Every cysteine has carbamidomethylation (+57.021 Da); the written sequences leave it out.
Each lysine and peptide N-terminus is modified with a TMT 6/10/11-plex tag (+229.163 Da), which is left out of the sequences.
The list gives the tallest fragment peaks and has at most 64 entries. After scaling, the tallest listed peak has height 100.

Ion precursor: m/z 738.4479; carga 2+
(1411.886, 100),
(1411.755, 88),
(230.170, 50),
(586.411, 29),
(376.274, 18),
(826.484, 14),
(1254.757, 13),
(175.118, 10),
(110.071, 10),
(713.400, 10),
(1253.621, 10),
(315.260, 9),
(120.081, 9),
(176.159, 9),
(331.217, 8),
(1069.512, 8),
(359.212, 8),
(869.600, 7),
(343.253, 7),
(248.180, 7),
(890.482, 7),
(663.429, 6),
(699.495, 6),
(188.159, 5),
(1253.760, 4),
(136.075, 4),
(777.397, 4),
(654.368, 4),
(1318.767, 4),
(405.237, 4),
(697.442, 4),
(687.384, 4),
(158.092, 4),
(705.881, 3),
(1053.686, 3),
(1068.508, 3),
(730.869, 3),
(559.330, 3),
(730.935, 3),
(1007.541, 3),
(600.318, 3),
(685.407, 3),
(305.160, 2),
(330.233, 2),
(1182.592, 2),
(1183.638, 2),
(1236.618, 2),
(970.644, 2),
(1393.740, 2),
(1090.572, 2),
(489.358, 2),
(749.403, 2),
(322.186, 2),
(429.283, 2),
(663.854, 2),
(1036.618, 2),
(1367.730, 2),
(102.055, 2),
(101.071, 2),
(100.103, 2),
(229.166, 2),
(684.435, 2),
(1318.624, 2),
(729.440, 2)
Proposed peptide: EM[+15.9949]TGLLPLK
Conf.: firm
Competing matches: -
Theoretical neutral mass: 1474.8835 Da
Precursor error: -1.5 ppm
Share of listed intensity explained: 32%
Bonds covered: 7 of 8
From protein: KIF-binding protein (NEMVEDRAFT_v1g220648, A7T0X6)
Position in protein: 264-272
Taxon: Nematostella vectensis
Residues whose order the peaks leave open: G4-L5
Fragment ions:
imm E: 102.055
tag ion: 230.170
a1: 331.217
b1: 359.212
y1: 376.274
y2: 489.358
y3: 586.411
b4-CH4SO: 600.318
y4: 699.495
b5-CH4SO: 713.400
precursor-H2O^2+: 729.440
a5: 749.403
b5: 777.397
b6-CH4SO: 826.484
y6: 869.600
b6: 890.482
y7: 970.644
b8-CH4SO: 1036.618
y8-CH4SO: 1053.686

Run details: The sample derives from Nematostella vectensis. Experimental condition: material: decellularized mesoglea (extracellular matrix). The digesting enzyme was trypsin. The mass spectrometer used for acquisition was Q Exactive.